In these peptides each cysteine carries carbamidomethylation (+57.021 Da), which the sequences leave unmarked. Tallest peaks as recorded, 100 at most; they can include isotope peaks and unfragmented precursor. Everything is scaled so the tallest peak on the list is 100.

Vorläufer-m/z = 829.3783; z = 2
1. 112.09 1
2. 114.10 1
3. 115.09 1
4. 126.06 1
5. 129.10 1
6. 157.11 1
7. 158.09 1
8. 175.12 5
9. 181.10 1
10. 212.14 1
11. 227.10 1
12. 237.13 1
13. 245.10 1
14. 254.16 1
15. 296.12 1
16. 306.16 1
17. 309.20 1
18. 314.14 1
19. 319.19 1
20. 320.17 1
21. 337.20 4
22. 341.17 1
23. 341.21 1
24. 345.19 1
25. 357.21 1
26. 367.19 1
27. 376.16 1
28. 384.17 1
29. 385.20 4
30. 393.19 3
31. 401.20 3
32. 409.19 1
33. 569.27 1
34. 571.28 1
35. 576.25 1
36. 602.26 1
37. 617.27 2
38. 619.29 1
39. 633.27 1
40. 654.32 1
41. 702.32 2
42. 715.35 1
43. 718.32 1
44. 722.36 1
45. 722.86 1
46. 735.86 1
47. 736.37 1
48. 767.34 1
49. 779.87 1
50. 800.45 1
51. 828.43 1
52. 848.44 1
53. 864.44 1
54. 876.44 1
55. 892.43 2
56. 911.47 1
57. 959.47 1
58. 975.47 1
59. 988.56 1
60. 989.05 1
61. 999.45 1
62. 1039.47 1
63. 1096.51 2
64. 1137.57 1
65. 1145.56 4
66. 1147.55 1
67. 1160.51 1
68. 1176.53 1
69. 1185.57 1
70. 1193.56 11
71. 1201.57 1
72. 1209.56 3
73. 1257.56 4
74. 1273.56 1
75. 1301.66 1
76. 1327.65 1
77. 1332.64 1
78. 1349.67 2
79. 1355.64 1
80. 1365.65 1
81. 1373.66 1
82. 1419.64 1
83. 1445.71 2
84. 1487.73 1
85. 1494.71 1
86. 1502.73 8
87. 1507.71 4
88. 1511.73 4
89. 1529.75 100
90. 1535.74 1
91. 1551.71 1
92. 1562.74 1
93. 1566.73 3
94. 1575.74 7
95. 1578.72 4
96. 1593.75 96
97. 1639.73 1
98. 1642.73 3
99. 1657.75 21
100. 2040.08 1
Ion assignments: 175.12 y_1, 306.16 y_2, 393.19 y_3, 619.29 y_5, 1160.51 y_10, 1257.56 y_11, 245.10 b_2, 401.20 b_3, 892.43 b_8, 1039.47 b_9, 157.11 y_1-18, 158.09 y_1-17, 376.16 y_3-17, 602.26 y_5-17, 702.32 y_6-64, 999.45 y_9-64, 1096.51 y_10-64, 1193.56 y_11-64, 1349.67 y_12-64, 181.10 b_2-64, 337.20 b_3-64, 384.17 b_3-17, 828.43 b_8-64, 975.47 b_9-64, 1201.57 b_11-64, 1419.64 b_13-64, 864.44 a_8, 1657.75 parent, 112.09 R-17 immonium
Best hit: M(+15.99)PRPPPAEM(+15.99)PESMR (90%)
Molecular formula: C68H112N20O22S3 | Theoretical neutral mass: 1656.7422 Da | Error: -0.1 ppm | Matched intensity: 21% | Backbone bonds with an ion: 8 of 13 | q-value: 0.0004 | Precursor neutral mass: 1656.742 Da | Order not shown by the fragments: M1-P2, P5-E8, P10-E11

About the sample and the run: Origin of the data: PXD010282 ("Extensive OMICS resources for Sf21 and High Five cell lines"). Species in the dataset: Spodoptera frugiperda and Trichoplusia ni. Sample conditions: strain: Sf21; material: cells; extract: tryptic peptides, high pH reversed-phase prefractionated; method: MaxQuant Andromeda peak list, HCD FTMS. Proteins were proteolysed with trypsin. Fragment m/z values are singly charged equivalents where a charge could be assigned, and as recorded otherwise.